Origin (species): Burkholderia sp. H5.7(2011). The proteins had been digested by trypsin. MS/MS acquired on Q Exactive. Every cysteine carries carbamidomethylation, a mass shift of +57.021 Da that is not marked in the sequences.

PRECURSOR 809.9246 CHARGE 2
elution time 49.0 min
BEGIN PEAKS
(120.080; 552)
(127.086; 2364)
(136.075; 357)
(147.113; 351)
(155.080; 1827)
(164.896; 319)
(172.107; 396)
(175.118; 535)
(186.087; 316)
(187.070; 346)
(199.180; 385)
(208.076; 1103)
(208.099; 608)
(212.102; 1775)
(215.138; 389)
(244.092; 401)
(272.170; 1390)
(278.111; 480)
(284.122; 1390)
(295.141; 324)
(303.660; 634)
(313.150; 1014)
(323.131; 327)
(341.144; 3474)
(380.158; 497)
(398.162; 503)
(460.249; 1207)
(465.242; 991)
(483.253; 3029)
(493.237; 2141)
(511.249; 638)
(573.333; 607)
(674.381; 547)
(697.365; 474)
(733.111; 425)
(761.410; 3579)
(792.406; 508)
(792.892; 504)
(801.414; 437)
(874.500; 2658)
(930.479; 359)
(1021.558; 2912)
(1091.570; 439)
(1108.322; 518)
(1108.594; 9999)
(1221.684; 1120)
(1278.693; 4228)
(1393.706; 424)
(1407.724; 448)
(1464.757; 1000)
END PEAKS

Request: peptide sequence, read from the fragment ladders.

The neutral mass is 1617.835 Da for the 2+ precursor at m/z 809.9246.

In the y series, reading runs from the C-terminus and begins at water plus a proton (19.018):
y1 175.118: +156.100 = R
y2 272.170: +97.052 = P
y4 460.249: +188.079 = a gap that could be G + M, or S + T
y5 573.333: +113.084 = L/I
y6 674.381: +101.048 = T
y7 761.410: +87.029 = S
y8 874.500: +113.090 = L/I
y9 1021.558: +147.058 = F
y10 1108.594: +87.036 = S
y11 1221.684: +113.090 = L/I
y12 1278.693: +57.009 = G
y13 1407.724: +129.031 = E
y14 1464.757: +57.033 = G
Gap from the last y ion to MH+: 154.08 = a gap that could be G + P

Start at 1.007 (a proton) and follow the b series from the N-terminus:
b2 155.080: +154.073 = a gap that could be G + P
b3 212.102: +57.022 = G
b4 341.144: +129.042 = E
b5 398.162: +57.018 = G
b6 511.249: +113.087 = L/I

So far the sequence reads [gap 154.073]GEGLSFLSTL[gap 188.079]PR, with masses in place of the unread parts. Leu and Ile weigh the same, so both are written L.

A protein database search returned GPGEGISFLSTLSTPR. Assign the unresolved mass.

GP accounts for the 154.073 gap (calc. 154.074).
ST accounts for the 188.079 gap (calc. 188.080).
The peptide's calculated mass is 1617.836 Da.

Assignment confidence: 0.99
Labelled peaks: imm F (120.080) | a2 (127.086) | b2 (155.080) | y1 (175.118) | internal GE (187.070) | b3 (212.102) | internal TL (215.138) | internal GEG (244.092) | y2 (272.170) | internal PGE (284.122) | a4 (313.150) | b4-H2O (323.131) | b4 (341.144) | b5-H2O (380.158) | b5 (398.162) | y4 (460.249) | a6 (483.253) | b6-H2O (493.237) | b6 (511.249) | y5 (573.333) | y6 (674.381) | y7 (761.410) | prec-NH3++ (801.414) | y8 (874.500) | y9 (1021.558) | y10-NH3 (1091.570) | y10 (1108.594) | y11 (1221.684) | y12 (1278.693) | y13 (1407.724) | y14 (1464.757)